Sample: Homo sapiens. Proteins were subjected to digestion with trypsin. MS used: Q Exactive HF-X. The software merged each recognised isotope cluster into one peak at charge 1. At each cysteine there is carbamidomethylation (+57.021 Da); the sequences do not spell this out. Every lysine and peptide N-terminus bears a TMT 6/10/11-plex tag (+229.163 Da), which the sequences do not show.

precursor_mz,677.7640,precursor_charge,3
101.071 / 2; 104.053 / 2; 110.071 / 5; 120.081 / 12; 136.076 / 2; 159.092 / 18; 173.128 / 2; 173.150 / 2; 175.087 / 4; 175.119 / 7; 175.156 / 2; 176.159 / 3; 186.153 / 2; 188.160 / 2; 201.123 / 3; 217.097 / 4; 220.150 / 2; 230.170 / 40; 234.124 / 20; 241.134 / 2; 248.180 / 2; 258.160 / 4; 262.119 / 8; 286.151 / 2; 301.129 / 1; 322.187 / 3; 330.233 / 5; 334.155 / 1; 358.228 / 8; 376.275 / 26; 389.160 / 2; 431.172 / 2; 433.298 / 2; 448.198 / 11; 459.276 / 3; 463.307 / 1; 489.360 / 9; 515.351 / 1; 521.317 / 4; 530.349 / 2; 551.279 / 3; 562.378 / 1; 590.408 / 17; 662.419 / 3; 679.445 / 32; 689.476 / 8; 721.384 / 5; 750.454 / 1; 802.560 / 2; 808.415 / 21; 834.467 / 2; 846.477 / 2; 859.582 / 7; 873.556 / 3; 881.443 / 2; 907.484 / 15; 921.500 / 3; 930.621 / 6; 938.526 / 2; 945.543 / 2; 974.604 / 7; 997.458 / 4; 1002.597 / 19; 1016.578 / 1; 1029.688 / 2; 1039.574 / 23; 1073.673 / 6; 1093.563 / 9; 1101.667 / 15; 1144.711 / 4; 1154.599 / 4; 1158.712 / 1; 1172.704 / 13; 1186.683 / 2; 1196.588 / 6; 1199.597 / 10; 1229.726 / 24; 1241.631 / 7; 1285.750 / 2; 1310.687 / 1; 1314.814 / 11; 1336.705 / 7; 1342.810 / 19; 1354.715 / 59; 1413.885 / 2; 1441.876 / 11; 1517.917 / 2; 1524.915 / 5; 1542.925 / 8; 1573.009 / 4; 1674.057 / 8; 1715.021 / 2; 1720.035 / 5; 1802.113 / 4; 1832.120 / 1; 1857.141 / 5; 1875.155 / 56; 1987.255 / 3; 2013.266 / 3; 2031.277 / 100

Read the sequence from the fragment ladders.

Precursor neutral mass is 2030.270 Da (m/z 677.7640, charge state 3+).

y ladder, read from the C-terminal end, beginning with water plus a proton (19.018):
y1 376.275: +357.257 = K(+229.16)
y2 489.360: +113.085 = L/I
y3 590.408: +101.048 = T
y4 689.476: +99.068 = V
y5 802.560: +113.084 = L/I
y6 859.582: +57.022 = G
y7 930.621: +71.039 = A
y8 1029.688: +99.067 = V
y? 1573.009: +543.321 = maybe K(+229.16) + W; order not shown
y? 1674.057: +101.048 = T
Difference between MH+ and the last y ion: 357.22 = Q with the terminal +229.16

b series (read from the N-terminus; start 1.007, a proton):
b1 358.228: +357.221 = Q with the terminal +229.16
b2 459.276: +101.048 = T
b4 873.556: +414.280 = maybe G + K(+229.16); order not shown
b5 1002.597: +129.041 = E
b6 1101.667: +99.070 = V
b7 1172.704: +71.037 = A
b8 1229.726: +57.022 = G
b9 1342.810: +113.084 = L/I
b10 1441.876: +99.066 = V
b11 1542.925: +101.049 = T
Delta (MH+ - H2O - last b): 470.34 = maybe K(+229.16) + L/I; order not shown

That gives QT<gap 414.280>EVAGLVTLK; these steps do not settle the rest. Each L may be isoleucine.

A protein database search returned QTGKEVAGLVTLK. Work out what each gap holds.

414.280 = GK[TMT6plex] (calculated 414.279)
Whole peptide: calculated 2030.271 Da, measured 2030.270.

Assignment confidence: confident
Ion assignments: 101.071 imm. Q | 230.170 whole tag | 330.233 a1 | 358.228 b1 | 376.275 y1 | 459.276 b2 | 489.360 y2 | 515.351 y8^2 | 590.408 y3 | 689.476 y4 | 802.560 y5 | 859.582 y6 | 873.556 b4 | 930.621 y7 | 974.604 a5 | 1002.597 b5 | 1029.688 y8 | 1073.673 a6 | 1101.667 b6 | 1144.711 a7 | 1172.704 b7 | 1229.726 b8 | 1314.814 a9 | 1342.810 b9 | 1413.885 a10 | 1441.876 b10 | 1524.915 b11-18 | 1542.925 b11 | 1573.009 y11 | 1674.057 y12 | 2031.277 precursor